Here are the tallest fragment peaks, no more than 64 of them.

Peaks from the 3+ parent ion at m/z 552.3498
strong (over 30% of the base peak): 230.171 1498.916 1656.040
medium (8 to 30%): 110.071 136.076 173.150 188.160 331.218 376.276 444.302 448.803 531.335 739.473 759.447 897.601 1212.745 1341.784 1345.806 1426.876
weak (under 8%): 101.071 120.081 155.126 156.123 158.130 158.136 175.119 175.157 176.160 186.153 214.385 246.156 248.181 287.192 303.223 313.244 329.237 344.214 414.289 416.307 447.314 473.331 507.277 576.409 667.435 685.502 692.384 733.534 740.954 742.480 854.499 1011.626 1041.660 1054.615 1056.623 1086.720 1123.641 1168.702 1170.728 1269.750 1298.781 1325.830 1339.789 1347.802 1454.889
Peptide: (tmt)-TISLDYK(tmt)K(tmt) (99%)
Formula: C68[13C]12H134N13[15N]3O20
Monoisotopic mass: 1654.0274 Da
Precursor mass error: +0.1 ppm
Bond coverage: 7 of 7
Protein match: Activating signal cointegrator 1 complex subunit 3 (ASCC3, Q8N3C0)
Location: 191-198
Protein's organism: Homo sapiens
Neutral mass: 1654.028 Da
Residues the ladder does not order: none
Peak assignments: imm(Y) 136.076, whole tag 230.171, a1 303.223, b1 331.218, y1 376.276, a2 416.307, b2 444.302, y3^2+ 448.803, b3 531.335, y2 733.534, b5 759.447, y4 1011.626

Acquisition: The sample was obtained from Homo sapiens. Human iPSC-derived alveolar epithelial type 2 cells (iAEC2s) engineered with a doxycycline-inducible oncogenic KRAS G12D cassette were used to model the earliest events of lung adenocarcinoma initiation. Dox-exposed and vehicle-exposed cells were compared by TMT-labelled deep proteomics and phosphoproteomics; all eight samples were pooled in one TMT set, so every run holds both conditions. Sample conditions: strain: iPSC line with NKX2-1 GFP and SFTPC tdTomato reporters; material: iPSC-derived alveolar epithelial type 2 cells; genotype: doxycycline-inducible KRAS G12D in AAVS1; extract: whole proteome; tmt mix: doxycycline vs vehicle. Proteolysis: trypsin. MS instrument: Q Exactive HF-X. The peak lists were processed by MaxQuant, which moves fragments of known charge to their 1+ m/z.